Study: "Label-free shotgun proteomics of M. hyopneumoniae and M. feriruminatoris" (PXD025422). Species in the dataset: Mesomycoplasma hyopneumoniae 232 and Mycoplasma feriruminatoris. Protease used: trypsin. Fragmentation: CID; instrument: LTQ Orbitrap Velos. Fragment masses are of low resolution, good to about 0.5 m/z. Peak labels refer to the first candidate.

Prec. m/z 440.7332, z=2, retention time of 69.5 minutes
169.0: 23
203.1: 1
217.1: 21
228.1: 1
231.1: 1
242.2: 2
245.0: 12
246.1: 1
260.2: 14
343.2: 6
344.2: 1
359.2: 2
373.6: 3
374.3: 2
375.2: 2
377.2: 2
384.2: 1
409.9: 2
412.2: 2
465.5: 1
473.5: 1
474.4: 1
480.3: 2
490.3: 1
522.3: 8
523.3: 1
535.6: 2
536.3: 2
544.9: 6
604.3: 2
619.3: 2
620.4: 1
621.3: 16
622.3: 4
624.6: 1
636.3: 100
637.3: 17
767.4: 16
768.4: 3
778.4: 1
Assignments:
- 260.2: y2+ +LK
- 522.3: y4+ +FD
- 636.3: y5+ +N
- 767.4: y6+ +M
- 245.0: b2+ +LM
- 359.2: b3+ +N
- 621.3: b5+ +FD
- 242.2: y2-H2O+
- 619.3: y5-NH3+
- 217.1: a2+
- 523.3: y4+ isotope
- 622.3: b5+ isotope
- 637.3: y5+ isotope
- 768.4: y6+ isotope
Proposed sequence: LMNFDLK (confident)
Chemical formula: C40H65N9O11S | Theoretical neutral mass: 879.4524 Da | Error: -0.7 ppm | From protein: Lysine--tRNA ligase (lysS, Q4A8F8) | Position in protein: 323-329 | Taxon: Mesomycoplasma hyopneumoniae | Neutral mass: 879.452 Da